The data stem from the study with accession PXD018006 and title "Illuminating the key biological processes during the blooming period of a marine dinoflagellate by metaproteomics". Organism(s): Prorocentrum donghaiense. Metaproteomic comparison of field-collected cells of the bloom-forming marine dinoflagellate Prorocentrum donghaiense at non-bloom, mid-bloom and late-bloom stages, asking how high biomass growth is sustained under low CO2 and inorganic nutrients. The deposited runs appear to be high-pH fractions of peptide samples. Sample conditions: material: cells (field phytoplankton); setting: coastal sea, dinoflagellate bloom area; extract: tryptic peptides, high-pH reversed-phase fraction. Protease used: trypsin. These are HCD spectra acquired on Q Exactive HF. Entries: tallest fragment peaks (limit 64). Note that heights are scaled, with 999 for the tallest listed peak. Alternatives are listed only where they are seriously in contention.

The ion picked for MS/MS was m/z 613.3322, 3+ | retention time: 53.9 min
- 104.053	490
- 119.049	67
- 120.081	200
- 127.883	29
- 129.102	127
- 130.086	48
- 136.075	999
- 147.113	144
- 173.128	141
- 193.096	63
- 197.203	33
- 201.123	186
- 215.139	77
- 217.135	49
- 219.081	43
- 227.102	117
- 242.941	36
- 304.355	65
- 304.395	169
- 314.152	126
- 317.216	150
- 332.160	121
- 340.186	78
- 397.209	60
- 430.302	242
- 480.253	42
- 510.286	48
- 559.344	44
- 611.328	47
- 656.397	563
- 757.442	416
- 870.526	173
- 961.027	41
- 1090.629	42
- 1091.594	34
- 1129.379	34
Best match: no peptide assigned
Observed mass: 1836.975 Da